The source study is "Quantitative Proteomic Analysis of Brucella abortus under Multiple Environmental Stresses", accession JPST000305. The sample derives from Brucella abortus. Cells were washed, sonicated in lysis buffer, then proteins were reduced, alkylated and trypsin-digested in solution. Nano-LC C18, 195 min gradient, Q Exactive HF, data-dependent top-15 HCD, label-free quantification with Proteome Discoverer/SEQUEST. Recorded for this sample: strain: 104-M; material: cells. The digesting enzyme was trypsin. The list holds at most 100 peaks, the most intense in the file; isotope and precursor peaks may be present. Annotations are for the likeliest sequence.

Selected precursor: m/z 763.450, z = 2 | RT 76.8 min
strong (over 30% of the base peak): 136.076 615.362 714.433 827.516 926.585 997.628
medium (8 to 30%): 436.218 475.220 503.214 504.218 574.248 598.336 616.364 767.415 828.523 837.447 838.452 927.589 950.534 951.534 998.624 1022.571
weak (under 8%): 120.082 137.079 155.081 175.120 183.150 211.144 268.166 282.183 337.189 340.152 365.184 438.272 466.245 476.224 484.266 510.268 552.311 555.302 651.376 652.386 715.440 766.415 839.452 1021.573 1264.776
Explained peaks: y1 175.120, y5 615.362, y6 714.433, y7 827.516, y8 926.585, y9 997.628, y12 1264.776, y5-NH3 598.336, internal GP 155.081, internal PI-CO 183.150, internal PI 211.144, internal GPI 268.166, internal PIA 282.183, F immonium 120.082, y5 isotope 616.364, y6 isotope 715.440, y7 isotope 828.523, y8 isotope 927.589, y9 isotope 998.624
Candidate: FNGPIAVLVPPVFR (confidence 99%)
Theoretical neutral mass: 1524.8817 Da | Explained intensity: 62% | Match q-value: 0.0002 | Protein match: Translocation and assembly module TamB C-terminal domain-containing protein (BruAb1_0049, Q57FW7) | Organism: Brucella abortus | Precursor neutral mass: 1524.885 Da